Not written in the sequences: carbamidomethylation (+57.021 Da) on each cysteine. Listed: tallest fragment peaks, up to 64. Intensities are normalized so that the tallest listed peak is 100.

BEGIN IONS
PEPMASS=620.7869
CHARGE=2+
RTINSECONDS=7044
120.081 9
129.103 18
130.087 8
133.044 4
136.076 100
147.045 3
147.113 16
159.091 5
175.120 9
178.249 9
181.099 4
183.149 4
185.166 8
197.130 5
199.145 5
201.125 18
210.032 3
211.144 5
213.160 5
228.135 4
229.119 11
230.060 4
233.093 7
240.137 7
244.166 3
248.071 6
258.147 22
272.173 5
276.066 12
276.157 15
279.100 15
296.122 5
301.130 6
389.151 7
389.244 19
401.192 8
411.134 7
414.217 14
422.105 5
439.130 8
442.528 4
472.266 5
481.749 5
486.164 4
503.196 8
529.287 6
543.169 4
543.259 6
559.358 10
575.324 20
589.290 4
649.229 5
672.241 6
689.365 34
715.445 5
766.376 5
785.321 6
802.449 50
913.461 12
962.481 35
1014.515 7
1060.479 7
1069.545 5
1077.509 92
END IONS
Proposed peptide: YN(deam)CLNWLEK [confident]
Modified residues: deamidation on N2 | Theoretical neutral mass: 1239.5594 Da | Intensity explained: 71% | Cleavages seen: 8 of 8 | Observed mass: 1239.559 Da
Ion assignments:
mz,ion
147.11,y1
276.16,y2
389.24,y3
575.32,y4
689.37,y5
802.45,y6
962.48,y7
481.75,y7^2
1077.51,y8
279.10,b2
439.13,b3
129.10,y1-H2O
130.09,y1-NH3
258.15,y2-H2O
1060.48,y8-NH3
422.11,b3-NH3
649.23,b5-NH3
411.13,a3
228.14,internal-LN
248.07,internal-N(deam)C-CO
276.07,internal-N(deam)C
301.13,internal-NW
389.15,internal-N(deam)CL
414.22,internal-LNW
503.20,internal-N(deam)CLN
543.26,internal-NWLE
133.04,C(cam) immonium
136.08,Y immonium
159.09,W immonium

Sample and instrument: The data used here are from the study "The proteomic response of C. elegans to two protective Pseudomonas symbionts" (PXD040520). The biological source of the sample is Caenorhabditis elegans. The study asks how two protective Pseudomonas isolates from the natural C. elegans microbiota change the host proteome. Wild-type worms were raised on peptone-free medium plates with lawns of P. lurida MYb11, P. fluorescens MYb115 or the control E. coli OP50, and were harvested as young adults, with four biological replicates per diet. Recorded for this sample: material: whole body; genotype: wild type; treatment: Pseudomonas lurida MYb11; time: 12 h post L4 (young adult); medium: peptone-free medium plates. For digestion, trypsin was used. MS instrument: Orbitrap Fusion Lumos | fragmentation: HCD.